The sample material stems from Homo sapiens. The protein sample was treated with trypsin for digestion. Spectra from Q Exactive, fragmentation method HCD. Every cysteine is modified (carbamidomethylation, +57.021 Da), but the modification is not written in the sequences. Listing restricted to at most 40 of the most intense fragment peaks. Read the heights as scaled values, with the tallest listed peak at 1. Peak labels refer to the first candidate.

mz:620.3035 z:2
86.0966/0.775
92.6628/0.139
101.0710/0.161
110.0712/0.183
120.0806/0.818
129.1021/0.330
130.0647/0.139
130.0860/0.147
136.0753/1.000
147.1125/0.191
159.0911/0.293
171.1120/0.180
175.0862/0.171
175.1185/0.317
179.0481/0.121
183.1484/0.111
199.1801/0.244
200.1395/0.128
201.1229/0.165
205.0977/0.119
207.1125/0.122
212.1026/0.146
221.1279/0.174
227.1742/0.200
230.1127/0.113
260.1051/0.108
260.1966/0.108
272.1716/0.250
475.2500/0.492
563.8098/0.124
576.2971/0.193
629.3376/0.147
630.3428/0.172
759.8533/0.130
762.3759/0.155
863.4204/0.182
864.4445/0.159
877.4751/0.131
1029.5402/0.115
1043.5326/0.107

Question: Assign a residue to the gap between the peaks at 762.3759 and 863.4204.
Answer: Gap of 101.0445 observed, consistent with residue mass 101.0477 for threonine (T).

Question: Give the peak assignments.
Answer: 120.0806 -> immonium F, 475.2500 -> y5+, 129.1021 -> y1-H2O+, 159.0911 -> immonium W, 576.2971 -> y6+, 147.1125 -> y1+, 863.4204 -> y8+, 101.0710 -> a2+, 762.3759 -> y7+, 130.0860 -> y1-NH3+, 212.1026 -> b3-H2O+, 230.1127 -> b3+

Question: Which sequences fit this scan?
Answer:
#1 GATFTWTPSSGK, 99%

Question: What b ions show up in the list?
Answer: b3.